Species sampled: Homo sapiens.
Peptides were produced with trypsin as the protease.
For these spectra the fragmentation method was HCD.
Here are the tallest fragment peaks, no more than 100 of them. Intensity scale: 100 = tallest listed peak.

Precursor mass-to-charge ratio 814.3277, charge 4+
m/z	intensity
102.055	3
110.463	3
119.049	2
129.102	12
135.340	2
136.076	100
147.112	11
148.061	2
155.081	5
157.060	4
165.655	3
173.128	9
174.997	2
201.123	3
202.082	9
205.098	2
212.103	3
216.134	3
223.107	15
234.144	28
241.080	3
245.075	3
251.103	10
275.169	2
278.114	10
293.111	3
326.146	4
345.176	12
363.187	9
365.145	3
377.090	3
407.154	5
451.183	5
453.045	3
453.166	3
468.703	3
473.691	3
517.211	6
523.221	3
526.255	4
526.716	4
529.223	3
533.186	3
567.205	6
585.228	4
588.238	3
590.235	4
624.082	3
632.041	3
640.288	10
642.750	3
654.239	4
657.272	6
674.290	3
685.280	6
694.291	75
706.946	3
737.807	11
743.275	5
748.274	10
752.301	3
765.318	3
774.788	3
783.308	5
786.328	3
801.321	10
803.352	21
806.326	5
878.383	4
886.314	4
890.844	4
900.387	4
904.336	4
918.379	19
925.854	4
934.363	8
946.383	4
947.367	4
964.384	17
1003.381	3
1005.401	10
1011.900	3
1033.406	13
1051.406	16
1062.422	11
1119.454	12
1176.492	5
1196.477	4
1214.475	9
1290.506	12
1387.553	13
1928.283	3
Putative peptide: GYNHGQGSYSYSN[+0.9840]SYNSPGGGGGSDYNYESK (confidence 0.75); else GYNHGQGSYSYSNSYN[+0.9840]SPGGGGGSDYNYESK (confidence 0.20)
Measured neutral mass: 3253.282 Da
Peak assignments, assuming the first:
* 136.076 = Y immonium
* 694.291 = y14++
* 234.144 = y2
* 803.352 = y6
* 918.379 = y7
* 964.384 = b9
* 1051.406 = b10
* 223.107 = int SY-CO
* 1387.553 = y14
* 1033.406 = b10-H2O
* 1119.454 = y10
* 129.102 = y1-H2O
* 345.176 = y3-H2O
* 1290.506 = y13
* 1062.422 = y9
* 147.112 = y1
* 737.807 = y15++
* 1005.401 = y8
* 640.288 = y5
* 278.114 = int YN
* 251.103 = int SY
* 801.321 = b8
* 363.187 = y3
* 202.082 = int NS
* 1214.475 = b11
* 934.363 = b17++
* 657.272 = b6
* 517.211 = b10-H2O++
* 685.280 = y14-H2O++
* 451.183 = y7-NH3++
* 783.308 = b8-H2O
* 743.275 = b14-H2O++
* 155.081 = int PG
* 407.154 = int NYE
* 1176.492 = y11
* 925.854 = b17-NH3++
* 947.367 = b9-NH3
* 946.383 = b9-H2O
* 1196.477 = b11-H2O
* 526.255 = y4
* 326.146 = int PGGGG
* 890.844 = b16++
* 900.387 = y7-H2O
* 1011.900 = y20-H2O++
* 752.301 = b14++
* 365.145 = int SYN
* 642.750 = b12-NH3++
* 102.055 = E immonium
* 786.328 = y6-NH3
* 473.691 = b9-H2O++
* 529.223 = b5
* 212.103 = int PGG
* 216.134 = y2-H2O
* 293.111 = int YE